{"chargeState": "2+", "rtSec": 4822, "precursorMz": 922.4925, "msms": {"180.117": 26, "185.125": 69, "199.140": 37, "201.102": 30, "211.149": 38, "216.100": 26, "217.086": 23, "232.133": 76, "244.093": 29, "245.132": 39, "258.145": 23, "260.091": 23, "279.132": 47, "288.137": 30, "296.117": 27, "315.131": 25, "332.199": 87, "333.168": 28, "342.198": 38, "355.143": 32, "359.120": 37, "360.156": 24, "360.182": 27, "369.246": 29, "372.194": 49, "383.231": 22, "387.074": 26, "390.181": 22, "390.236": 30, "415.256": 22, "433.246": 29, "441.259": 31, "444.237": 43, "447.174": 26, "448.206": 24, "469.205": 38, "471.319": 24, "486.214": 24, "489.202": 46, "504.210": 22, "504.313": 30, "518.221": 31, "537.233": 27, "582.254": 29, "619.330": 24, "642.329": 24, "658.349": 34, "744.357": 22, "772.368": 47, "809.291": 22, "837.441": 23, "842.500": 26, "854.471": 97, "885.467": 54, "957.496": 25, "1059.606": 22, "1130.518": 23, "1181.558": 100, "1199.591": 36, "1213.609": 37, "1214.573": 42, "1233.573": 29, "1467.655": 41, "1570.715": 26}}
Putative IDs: {"VVLGYINEAIDEGNPLK": "50%"}
Ion assignments: 199.14 is b2, 369.25 is b4, 885.47 is y8, 1181.56 is y11-H2O, 1199.59 is y11

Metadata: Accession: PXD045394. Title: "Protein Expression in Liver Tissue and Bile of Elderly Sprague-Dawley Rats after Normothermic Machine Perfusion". Sample organism: Rattus norvegicus. Sample details: strain: Sprague-Dawley; material: liver tissue. Peptides were generated by digestion with trypsin. Data acquired on impact II.